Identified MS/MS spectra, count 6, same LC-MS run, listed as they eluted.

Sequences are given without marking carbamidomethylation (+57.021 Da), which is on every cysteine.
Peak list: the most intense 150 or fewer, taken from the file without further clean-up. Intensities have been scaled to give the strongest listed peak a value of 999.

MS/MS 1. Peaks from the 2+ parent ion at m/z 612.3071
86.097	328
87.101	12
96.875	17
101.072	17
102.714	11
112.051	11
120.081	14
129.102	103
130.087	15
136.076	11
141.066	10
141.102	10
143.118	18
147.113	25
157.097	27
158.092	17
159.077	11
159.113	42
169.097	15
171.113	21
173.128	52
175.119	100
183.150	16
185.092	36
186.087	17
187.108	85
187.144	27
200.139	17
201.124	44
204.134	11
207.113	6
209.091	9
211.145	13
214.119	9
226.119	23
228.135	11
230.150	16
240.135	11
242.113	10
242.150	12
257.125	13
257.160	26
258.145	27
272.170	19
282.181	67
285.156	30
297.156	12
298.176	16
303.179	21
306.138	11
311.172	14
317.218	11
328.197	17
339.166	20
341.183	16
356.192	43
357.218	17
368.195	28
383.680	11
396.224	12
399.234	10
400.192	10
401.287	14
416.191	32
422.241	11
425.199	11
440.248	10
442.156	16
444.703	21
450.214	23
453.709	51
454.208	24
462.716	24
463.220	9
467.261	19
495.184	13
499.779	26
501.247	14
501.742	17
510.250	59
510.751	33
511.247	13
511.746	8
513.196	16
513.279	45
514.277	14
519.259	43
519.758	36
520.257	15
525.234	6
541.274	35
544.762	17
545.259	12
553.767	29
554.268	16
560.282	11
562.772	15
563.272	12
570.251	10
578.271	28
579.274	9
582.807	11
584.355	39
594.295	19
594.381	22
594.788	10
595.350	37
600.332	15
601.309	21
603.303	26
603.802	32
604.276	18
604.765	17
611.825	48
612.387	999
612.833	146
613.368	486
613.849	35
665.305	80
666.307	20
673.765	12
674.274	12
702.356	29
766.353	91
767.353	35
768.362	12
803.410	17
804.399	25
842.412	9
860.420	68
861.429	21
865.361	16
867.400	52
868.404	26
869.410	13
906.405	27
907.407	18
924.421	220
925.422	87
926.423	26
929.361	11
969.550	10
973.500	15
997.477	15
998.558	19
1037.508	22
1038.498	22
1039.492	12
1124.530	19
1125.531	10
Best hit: VSIGTTSQM(ox)QR (very strong)
Bonds covered: 10 of 10; Order not fixed by the main ion series: none
Peak annotations: 175.119 y1 +R | 303.179 y2 +Q | 450.214 y3 +M(ox) | 578.271 y4 +Q | 665.305 y5 +S | 766.353 y6 +T | 383.680 y6++ | 867.400 y7 +T | 924.421 y8 +G | 462.716 y8++ | 1037.508 y9 +I | 519.259 y9++ | 1124.530 y10 +S | 562.772 y10++ | 187.108 b2 +VS | 357.218 b4 +IG | 158.092 y1-NH3 | 514.277 y4-CH4SO | 601.309 y5-CH4SO | 702.356 y6-CH4SO | 425.199 y7-H2O++ | 860.420 y8-CH4SO | 906.405 y8-H2O | 453.709 y8-H2O++ | 510.250 y9-H2O++ | 553.767 y10-H2O++ | 169.097 b2-H2O | 282.181 b3-H2O | 440.248 b5-H2O | 159.113 a2 | 603.303 precursor-H2O++ | 141.066 int. GT-H2O | 143.118 int. IG-CO | 159.077 int. GT | 171.113 int. IG | 173.128 int. SI-CO | 201.124 int. SI | 240.135 int. SIG-H2O | 258.145 int. SIG | 86.097 L/I immonium | 101.072 Q immonium | 87.101 L/I immonium M+1 | 454.208 y8-H2O++ M+1 | 463.220 y8++ M+1 | 510.751 y9-H2O++ M+1 | 519.758 y9++ M+1 | 520.257 y9++ M+2 | 554.268 y10-H2O++ M+1 | 563.272 y10++ M+1 | 579.274 y4 M+1 | 603.802 precursor-H2O++ M+1 | 666.307 y5 M+1 | 767.353 y6 M+1 | 768.362 y6 M+2 | 861.429 y8-CH4SO M+1 | 868.404 y7 M+1 | 869.410 y7 M+2 | 907.407 y8-H2O M+1 | 925.422 y8 M+1 | 926.423 y8 M+2 | 1125.531 y10 M+1

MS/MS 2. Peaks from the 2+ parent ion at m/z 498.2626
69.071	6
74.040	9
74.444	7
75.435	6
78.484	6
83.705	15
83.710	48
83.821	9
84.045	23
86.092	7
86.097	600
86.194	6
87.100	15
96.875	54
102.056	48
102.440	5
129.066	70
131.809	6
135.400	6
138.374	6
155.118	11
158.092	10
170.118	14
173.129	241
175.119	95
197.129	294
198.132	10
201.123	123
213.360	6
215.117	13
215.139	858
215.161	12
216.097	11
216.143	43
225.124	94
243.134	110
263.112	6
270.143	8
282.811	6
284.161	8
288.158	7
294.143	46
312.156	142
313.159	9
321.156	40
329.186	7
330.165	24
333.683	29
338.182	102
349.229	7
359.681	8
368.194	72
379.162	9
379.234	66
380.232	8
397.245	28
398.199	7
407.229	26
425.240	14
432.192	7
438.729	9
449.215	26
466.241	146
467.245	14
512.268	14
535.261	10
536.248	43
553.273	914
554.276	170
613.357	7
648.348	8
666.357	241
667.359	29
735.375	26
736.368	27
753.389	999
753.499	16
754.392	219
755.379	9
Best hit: EISLSQYR (very strong)
Bonds covered: 6 of 7; Order not fixed by the main ion series: E1-I2
Peak annotations: 175.119 y1 +R | 338.182 y2 +Y | 466.241 y3 +Q | 553.273 y4 +S | 666.357 y5 +L | 333.683 y5++ | 753.389 y6 +S | 243.134 b2 +EI | 330.165 b3 +S | 158.092 y1-NH3 | 321.156 y2-NH3 | 449.215 y3-NH3 | 535.261 y4-H2O | 536.248 y4-NH3 | 648.348 y5-H2O | 735.375 y6-H2O | 736.368 y6-NH3 | 368.194 y6-H2O++ | 225.124 b2-H2O | 312.156 b3-H2O | 425.240 b4-H2O | 512.268 b5-H2O | 102.056 a1 | 215.139 a2 | 173.129 int. IS-CO | 201.123 int. IS | 216.097 int. SQ | 270.143 int. SLS-H2O | 288.158 int. SLS | 379.162 int. SQY | 84.045 E-H2O immonium | 86.097 L/I immonium | 87.100 L/I immonium M+1 | 216.143 a2 M+1 | 313.159 b3-H2O M+1 | 467.245 y3 M+1 | 554.276 y4 M+1 | 667.359 y5 M+1 | 754.392 y6 M+1

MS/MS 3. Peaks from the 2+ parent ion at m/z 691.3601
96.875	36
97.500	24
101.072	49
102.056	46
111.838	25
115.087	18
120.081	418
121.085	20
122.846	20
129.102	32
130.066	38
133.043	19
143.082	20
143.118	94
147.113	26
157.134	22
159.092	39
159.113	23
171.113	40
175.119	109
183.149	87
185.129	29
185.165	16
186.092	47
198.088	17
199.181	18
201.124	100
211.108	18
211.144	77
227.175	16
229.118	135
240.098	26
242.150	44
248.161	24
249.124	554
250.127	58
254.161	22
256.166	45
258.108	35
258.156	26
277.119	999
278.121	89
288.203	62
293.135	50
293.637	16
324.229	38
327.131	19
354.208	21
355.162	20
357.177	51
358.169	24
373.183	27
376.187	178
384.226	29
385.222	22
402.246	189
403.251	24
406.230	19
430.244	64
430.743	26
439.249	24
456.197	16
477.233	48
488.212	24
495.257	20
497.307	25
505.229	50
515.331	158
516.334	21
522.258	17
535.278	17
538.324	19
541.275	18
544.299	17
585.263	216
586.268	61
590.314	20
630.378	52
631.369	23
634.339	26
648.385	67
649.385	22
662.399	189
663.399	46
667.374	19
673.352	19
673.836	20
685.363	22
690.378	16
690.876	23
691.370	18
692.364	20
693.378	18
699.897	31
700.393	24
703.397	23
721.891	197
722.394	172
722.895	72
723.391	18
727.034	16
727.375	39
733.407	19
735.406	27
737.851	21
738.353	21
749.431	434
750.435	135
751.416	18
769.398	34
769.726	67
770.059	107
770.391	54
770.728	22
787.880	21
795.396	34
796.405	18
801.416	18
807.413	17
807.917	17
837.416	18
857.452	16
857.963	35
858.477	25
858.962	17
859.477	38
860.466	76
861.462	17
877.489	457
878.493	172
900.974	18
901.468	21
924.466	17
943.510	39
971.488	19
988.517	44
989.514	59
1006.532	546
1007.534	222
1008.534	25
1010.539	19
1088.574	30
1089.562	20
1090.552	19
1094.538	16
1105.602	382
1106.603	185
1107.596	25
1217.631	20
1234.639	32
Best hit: FEVEQSFINLR (very strong)
Bonds covered: 10 of 10; Order not fixed by the main ion series: none
Peak annotations: 175.119 y1 +R | 288.203 y2 +L | 402.246 y3 +N | 515.331 y4 +I | 662.399 y5 +F | 749.431 y6 +S | 877.489 y7 +Q | 439.249 y7++ | 1006.532 y8 +E | 1105.602 y9 +V | 1234.639 y10 +E | 277.119 b2 +FE | 376.187 b3 +V | 505.229 b4 +E | 385.222 y3-NH3 | 859.477 y7-H2O | 860.466 y7-NH3 | 430.244 y7-H2O++ | 988.517 y8-H2O | 989.514 y8-NH3 | 495.257 y8-NH3++ | 1088.574 y9-NH3 | 544.299 y9-H2O++ | 249.124 a2 | 477.233 a4 | 201.124 int. EV-CO | 211.108 int. EV-H2O | 229.118 int. EV | 240.098 int. EQ-H2O | 258.108 int. EQ | 357.177 int. VEQ | 101.072 Q immonium | 102.056 E immonium | 120.081 F immonium | 121.085 F immonium M+1 | 250.127 a2 M+1 | 278.121 b2 M+1 | 403.251 y3 M+1 | 430.743 y7-H2O++ M+1 | 516.334 y4 M+1 | 663.399 y5 M+1 | 750.435 y6 M+1 | 861.462 y7-NH3 M+1 | 878.493 y7 M+1 | 1007.534 y8 M+1 | 1008.534 y8 M+2 | 1106.603 y9 M+1

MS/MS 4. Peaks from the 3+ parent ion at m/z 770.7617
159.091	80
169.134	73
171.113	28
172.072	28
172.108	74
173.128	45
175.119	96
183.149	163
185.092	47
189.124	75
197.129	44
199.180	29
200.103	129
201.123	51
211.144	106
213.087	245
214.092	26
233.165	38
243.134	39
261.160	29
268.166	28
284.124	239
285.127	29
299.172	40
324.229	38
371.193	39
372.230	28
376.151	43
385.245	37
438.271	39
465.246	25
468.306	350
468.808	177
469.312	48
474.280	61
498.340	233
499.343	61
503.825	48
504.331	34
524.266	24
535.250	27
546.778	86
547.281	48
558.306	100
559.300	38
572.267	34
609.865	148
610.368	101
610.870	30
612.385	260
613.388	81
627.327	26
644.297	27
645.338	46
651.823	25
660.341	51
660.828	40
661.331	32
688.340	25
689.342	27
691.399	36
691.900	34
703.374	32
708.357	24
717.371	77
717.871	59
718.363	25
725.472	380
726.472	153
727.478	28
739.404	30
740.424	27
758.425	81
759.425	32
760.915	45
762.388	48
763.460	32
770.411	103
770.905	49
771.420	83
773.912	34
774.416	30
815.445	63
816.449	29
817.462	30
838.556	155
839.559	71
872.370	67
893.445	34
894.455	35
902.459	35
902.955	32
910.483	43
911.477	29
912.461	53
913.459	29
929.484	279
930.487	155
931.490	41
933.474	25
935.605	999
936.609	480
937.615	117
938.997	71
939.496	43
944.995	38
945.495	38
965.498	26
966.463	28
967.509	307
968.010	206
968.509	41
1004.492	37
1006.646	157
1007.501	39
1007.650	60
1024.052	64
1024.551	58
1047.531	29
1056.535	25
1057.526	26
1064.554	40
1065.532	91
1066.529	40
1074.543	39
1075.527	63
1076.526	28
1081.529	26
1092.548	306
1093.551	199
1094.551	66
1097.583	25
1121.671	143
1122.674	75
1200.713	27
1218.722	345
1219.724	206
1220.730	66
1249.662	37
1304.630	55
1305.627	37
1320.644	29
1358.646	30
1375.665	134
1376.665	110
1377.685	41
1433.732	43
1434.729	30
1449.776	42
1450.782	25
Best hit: KATAWSLGNYPDAPILNPLIR (very strong)
Bonds covered: 14 of 20; Order not fixed by the main ion series: K1-W5, P18-I20
Peak annotations: 175.119 y1 +R | 498.340 y4 +PLI | 612.385 y5 +N | 725.472 y6 +L | 838.556 y7 +I | 935.605 y8 +P | 468.306 y8++ | 1006.646 y9 +A | 503.825 y9++ | 1121.671 y10 +D | 1218.722 y11 +P | 609.865 y11++ | 691.399 y12++ +Y | 558.306 b5 | 645.338 b6 +S | 758.425 b7 +L | 815.445 b8 +G | 929.484 b9 +N | 465.246 b9++ | 1092.548 b10 +Y | 546.778 b10++ | 1304.630 b12 +PD | 1375.665 b13 +A | 688.340 b13++ | 1200.713 y11-H2O | 627.327 b6-H2O | 912.461 b9-NH3 | 1074.543 b10-H2O | 1075.527 b10-NH3 | 1358.646 b13-NH3 | 1064.554 a10 | 171.113 int. LG | 172.072 int. GN | 173.128 int. SL-CO | 183.149 int. PI-CO | 185.092 int. PD-CO | 201.123 int. SL | 211.144 int. PI | 213.087 int. PD | 284.124 int. PDA | 324.229 int. PIL | 376.151 int. YPD | 438.271 int. PILN | 159.091 W immonium | 214.092 int. PD M+1 | 285.127 int. PDA M+1 | 468.808 y8++ M+1 | 469.312 y8++ M+2 | 499.343 y4 M+1 | 504.331 y9++ M+1 | 547.281 b10++ M+1 | 610.368 y11++ M+1 | 610.870 y11++ M+2 | 613.388 y5 M+1 | 691.900 y12++ M+1 | 726.472 y6 M+1 | 727.478 y6 M+2 | 759.425 b7 M+1 | 816.449 b8 M+1 | 839.559 y7 M+1 | 913.459 b9-NH3 M+1 | 930.487 b9 M+1 | 931.490 b9 M+2 | 936.609 y8 M+1 | 937.615 y8 M+2 | 1007.650 y9 M+1 | 1076.526 b10-NH3 M+1 | 1093.551 b10 M+1 | 1094.551 b10 M+2 | 1122.674 y10 M+1 | 1219.724 y11 M+1 | 1220.730 y11 M+2 | 1305.627 b12 M+1 | 1376.665 b13 M+1

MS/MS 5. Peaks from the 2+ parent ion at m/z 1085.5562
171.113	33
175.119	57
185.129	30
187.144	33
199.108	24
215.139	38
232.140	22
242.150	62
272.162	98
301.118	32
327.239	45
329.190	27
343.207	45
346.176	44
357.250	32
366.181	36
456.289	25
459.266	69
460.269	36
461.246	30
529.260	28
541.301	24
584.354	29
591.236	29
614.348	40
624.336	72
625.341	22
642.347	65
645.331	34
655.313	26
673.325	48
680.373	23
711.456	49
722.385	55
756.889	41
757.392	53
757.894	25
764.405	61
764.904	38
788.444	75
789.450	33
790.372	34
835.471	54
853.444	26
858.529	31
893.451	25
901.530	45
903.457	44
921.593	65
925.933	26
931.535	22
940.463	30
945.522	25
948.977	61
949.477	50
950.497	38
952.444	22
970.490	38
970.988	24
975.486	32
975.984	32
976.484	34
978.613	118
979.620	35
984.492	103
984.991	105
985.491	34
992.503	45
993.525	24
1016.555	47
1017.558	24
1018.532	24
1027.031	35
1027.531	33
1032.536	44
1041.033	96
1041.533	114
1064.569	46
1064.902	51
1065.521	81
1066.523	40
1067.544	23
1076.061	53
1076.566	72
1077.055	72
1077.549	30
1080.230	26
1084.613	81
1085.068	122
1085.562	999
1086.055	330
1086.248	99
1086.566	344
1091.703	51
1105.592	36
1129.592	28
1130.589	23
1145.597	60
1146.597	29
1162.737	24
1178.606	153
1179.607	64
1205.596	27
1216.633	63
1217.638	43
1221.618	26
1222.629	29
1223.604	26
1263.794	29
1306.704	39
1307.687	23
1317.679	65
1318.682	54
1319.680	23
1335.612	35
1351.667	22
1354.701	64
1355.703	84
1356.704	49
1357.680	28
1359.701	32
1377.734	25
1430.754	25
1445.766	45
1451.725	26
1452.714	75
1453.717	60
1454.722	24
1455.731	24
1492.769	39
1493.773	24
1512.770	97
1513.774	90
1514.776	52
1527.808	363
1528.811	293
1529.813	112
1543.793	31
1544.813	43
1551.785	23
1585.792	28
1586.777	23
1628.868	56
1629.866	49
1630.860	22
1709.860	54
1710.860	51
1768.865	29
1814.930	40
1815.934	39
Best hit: VSVGLEHIDDIKADFEQALA (very strong)
Bonds covered: 14 of 19; Order not fixed by the main ion series: V1-L5, F15-E16
Peak annotations: 992.503 y9 | 1105.592 y10 +I | 1585.792 y14 | 456.289 b5 | 722.385 b7 +EH | 835.471 b8 +I | 950.497 b9 +D | 1065.521 b10 +D | 1178.606 b11 +I | 1306.704 b12 +K | 1377.734 b13 +A | 1492.769 b14 +D | 1768.865 b16 +FE | 948.977 b17++ +Q | 984.492 b18++ +A | 1041.033 b19++ +L | 185.129 y2-H2O | 975.486 y9-NH3 | 680.373 b13-H2O++ | 940.463 b17-NH3++ | 1085.562 precursor++ | 366.181 int. HID | 949.477 b17++ M+1 | 976.484 y9-NH3 M+1 | 984.991 b18++ M+1 | 985.491 b18++ M+2 | 1041.533 b19++ M+1 | 1066.523 b10 M+1 | 1086.055 precursor++ M+1 | 1086.566 precursor++ M+2 | 1179.607 b11 M+1 | 1493.773 b14 M+1

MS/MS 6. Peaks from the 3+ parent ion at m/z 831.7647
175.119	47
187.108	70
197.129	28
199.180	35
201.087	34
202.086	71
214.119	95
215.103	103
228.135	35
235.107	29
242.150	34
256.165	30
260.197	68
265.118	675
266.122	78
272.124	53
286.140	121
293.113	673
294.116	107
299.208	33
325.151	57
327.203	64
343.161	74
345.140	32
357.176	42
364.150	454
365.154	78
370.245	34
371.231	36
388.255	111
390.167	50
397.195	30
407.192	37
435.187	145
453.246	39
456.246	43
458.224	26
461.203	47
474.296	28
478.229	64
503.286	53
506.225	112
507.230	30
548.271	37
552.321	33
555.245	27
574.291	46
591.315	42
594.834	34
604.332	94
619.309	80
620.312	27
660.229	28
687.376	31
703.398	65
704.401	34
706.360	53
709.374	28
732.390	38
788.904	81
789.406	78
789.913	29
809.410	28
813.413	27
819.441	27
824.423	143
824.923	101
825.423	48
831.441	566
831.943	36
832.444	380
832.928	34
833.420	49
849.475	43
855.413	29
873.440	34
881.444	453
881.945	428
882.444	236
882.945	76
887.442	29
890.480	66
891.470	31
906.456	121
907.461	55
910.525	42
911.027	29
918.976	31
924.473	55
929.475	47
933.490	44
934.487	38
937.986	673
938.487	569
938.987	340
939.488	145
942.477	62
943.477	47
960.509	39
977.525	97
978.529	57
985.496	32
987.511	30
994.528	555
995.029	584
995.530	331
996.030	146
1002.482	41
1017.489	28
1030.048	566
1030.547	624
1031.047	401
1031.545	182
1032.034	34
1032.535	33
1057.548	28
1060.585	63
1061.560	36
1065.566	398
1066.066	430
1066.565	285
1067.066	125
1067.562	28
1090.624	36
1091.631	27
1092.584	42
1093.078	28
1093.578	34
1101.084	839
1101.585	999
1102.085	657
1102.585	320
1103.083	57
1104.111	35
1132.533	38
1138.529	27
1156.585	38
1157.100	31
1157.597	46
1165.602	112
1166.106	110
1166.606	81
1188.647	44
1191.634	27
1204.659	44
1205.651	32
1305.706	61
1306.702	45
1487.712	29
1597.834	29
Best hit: YEAAALLNACLDRVTEVTDQLK (very strong)
Bonds covered: 16 of 21; Order not fixed by the main ion series: C10-D12, R13-V14, T15-E16, L21-K22
Peak annotations: 260.197 y2 +LK | 388.255 y3 +Q | 503.286 y4 +D | 604.332 y5 +T | 703.398 y6 +V | 933.490 y8 +TE | 594.834 y10++ +RV | 788.904 y13++ +CLD | 824.423 y14++ +A | 881.444 y15++ +N | 937.986 y16++ +L | 994.528 y17++ +L | 1030.048 y18++ +A | 1065.566 y19++ +A | 1101.084 y20++ +A | 1165.602 y21++ +E | 293.113 b2 +YE | 364.150 b3 +A | 435.187 b4 +A | 506.225 b5 +A | 619.309 b6 +L | 732.390 b7 +L | 370.245 y3-H2O | 371.231 y3-NH3 | 929.475 y16-NH3++ | 265.118 a2 | 407.192 a4 | 478.229 a5 | 591.315 a6 | 704.401 a7 | 201.087 int. EA | 214.119 int. AAA | 228.135 int. LN | 242.150 int. QL | 256.165 int. AAL | 272.124 int. EAA | 327.203 int. AAAL | 343.161 int. EAAA | 345.140 int. TDQ | 357.176 int. DQL | 458.224 int. TDQL | 266.122 a2 M+1 | 294.116 b2 M+1 | 365.154 b3 M+1 | 507.230 b5 M+1 | 620.312 b6 M+1 | 789.406 y13++ M+1 | 789.913 y13++ M+2 | 824.923 y14++ M+1 | 825.423 y14++ M+2 | 881.945 y15++ M+1 | 882.444 y15++ M+2 | 882.945 y15++ M+3 | 934.487 y8 M+1 | 938.487 y16++ M+1 | 938.987 y16++ M+2 | 939.488 y16++ M+3 | 995.029 y17++ M+1 | 995.530 y17++ M+2 | 996.030 y17++ M+3 | 1030.547 y18++ M+1 | 1031.047 y18++ M+2 | 1031.545 y18++ M+3 | 1066.066 y19++ M+1 | 1066.565 y19++ M+2 | 1067.066 y19++ M+3 | 1101.585 y20++ M+1 | 1102.085 y20++ M+2 | 1102.585 y20++ M+3 | 1166.106 y21++ M+1 | 1166.606 y21++ M+2

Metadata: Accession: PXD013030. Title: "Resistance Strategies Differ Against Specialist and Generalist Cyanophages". The proteins underwent trypsin digestion. Fragment spectra were generated by HCD and measured on Q Exactive.